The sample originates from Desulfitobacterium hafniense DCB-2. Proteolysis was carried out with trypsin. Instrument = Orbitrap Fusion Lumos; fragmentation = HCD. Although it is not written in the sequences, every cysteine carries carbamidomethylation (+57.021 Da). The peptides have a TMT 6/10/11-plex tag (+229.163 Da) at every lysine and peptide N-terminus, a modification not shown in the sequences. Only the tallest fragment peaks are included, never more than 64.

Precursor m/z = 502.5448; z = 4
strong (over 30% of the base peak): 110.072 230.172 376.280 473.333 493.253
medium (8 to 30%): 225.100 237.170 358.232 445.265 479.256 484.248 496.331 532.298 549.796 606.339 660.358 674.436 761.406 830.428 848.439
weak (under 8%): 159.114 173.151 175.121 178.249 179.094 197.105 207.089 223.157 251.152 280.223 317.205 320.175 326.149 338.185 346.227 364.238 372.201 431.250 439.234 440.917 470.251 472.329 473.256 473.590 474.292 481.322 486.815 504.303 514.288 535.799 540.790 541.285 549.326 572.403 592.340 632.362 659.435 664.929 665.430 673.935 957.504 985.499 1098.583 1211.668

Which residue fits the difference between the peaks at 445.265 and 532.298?
A difference of 87.033 is observed; it matches serine (S), residue mass 87.032.

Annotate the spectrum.
376.280: y1; 473.333: y2; 237.170: y2++; 572.403: y3; 659.435: y4; 358.232: b1; 445.265: b2; 532.298: b3; 660.358: b4; 761.406: b5; 848.439: b6; 985.499: b7; 493.253: b7++; 1098.583: b8; 549.796: b8++; 1211.668: b9; 606.339: b9++; 479.256: b11+++; 514.288: b3-H2O; 830.428: b6-H2O; 484.248: b7-H2O++; 540.790: b8-H2O++; 541.285: b8-NH3++; 504.303: a3; 632.362: a4; 957.504: a7; 197.105: SH-CO internal; 207.089: SH-H2O internal; 223.157: HL-CO internal; 225.100: SH internal; 251.152: HL internal; 320.175: SHL-H2O internal; 326.149: TSH internal; 338.185: SHL internal; 364.238: HLI internal; 439.234: TSHL internal; 110.072: imm(H); 230.172: whole tag

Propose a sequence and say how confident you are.
QSSQTSHLIHSVPK
ID confidence: 99%